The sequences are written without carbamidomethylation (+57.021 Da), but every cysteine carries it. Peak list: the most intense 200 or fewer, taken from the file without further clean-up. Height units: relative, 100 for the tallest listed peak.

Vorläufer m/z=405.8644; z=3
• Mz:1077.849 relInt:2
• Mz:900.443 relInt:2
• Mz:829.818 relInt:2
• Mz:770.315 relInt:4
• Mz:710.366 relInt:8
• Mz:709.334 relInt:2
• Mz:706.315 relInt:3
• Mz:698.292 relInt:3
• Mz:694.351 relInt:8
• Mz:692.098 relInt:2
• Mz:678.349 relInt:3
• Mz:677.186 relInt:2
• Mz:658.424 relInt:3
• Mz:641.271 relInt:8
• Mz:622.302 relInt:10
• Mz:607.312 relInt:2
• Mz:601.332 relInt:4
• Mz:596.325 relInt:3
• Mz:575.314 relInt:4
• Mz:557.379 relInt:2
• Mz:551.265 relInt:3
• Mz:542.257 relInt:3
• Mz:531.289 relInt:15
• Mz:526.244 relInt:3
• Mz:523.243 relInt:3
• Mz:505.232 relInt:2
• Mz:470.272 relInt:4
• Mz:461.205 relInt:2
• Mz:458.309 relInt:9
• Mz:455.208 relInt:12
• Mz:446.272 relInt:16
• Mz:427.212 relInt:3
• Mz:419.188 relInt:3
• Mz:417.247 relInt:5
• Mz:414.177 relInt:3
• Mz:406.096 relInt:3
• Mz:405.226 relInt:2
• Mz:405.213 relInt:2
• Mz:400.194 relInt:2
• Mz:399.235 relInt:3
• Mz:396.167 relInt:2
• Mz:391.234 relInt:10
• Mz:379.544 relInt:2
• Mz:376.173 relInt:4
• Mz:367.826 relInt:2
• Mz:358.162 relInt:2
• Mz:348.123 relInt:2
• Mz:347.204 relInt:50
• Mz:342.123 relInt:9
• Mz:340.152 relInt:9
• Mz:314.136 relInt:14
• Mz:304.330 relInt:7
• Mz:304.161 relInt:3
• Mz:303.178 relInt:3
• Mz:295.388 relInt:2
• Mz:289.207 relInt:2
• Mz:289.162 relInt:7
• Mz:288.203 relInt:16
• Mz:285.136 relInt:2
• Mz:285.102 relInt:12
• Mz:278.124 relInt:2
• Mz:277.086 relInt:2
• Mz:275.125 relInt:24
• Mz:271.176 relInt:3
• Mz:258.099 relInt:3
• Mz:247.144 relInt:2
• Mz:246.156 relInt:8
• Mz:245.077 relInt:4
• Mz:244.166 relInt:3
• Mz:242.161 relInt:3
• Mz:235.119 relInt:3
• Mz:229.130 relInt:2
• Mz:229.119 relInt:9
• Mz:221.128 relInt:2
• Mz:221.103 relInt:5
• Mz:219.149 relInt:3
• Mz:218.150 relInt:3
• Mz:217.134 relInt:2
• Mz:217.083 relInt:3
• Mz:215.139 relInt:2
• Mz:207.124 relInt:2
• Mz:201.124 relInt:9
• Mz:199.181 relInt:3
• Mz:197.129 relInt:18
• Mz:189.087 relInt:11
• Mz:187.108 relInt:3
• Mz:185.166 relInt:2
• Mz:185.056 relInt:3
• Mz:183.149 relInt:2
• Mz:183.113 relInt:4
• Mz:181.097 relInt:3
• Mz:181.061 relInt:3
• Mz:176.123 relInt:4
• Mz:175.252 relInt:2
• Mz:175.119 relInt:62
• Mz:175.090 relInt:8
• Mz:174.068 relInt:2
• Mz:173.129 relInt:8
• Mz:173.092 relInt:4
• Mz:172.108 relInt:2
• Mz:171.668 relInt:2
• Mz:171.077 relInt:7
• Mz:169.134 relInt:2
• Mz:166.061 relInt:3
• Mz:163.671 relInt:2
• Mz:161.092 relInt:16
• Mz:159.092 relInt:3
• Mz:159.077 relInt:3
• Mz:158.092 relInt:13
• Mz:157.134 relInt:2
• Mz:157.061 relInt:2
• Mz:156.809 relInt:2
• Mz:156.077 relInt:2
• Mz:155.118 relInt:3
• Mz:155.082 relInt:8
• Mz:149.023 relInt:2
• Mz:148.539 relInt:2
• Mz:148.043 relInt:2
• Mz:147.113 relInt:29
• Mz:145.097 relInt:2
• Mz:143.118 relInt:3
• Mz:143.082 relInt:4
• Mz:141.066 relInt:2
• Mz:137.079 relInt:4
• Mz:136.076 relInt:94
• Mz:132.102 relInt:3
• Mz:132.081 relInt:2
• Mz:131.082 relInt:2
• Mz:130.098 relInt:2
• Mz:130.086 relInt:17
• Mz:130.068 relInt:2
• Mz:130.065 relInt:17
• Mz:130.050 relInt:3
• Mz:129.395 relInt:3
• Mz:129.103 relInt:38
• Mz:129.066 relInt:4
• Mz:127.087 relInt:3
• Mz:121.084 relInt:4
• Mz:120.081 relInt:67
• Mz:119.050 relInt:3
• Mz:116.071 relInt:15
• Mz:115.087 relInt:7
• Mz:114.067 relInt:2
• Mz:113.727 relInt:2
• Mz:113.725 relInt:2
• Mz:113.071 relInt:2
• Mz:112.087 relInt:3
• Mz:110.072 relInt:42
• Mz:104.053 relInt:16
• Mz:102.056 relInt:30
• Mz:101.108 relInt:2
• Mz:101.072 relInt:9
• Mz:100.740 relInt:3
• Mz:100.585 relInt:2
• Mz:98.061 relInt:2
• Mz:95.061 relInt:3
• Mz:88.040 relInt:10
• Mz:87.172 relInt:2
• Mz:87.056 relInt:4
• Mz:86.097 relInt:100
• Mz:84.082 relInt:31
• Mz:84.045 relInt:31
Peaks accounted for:
175.119  y1
246.156  y2
347.204  y3
446.272  y4
575.314  y5
285.102  b2
342.123  b3
455.208  b4
526.244  b5
641.271  b6
770.315  b7
158.092  y1-NH3
229.130  y2-NH3
221.103  b2-CH4SO
278.124  b3-CH4SO
706.315  b7-CH4SO
427.212  a4
84.045  imm. E-H2O
86.097  imm. L/I
88.040  imm. D
102.056  imm. E
104.053  imm. M
110.072  imm. H
112.087  imm. R-NH3
176.123  y1 isotope
Leading candidate: M(ox)HGLADEVTAR
Conf.: near certain
Mods: oxidation on M1
Molecular formula: C49H82N16O18S
Calculated monoisotopic mass: 1214.5714 Da
Backbone bonds with an ion: 9 of 10
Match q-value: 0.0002
Order not fixed by the main ion series: M1-H2

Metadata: The proteins had been digested by trypsin. Measured on Q Exactive.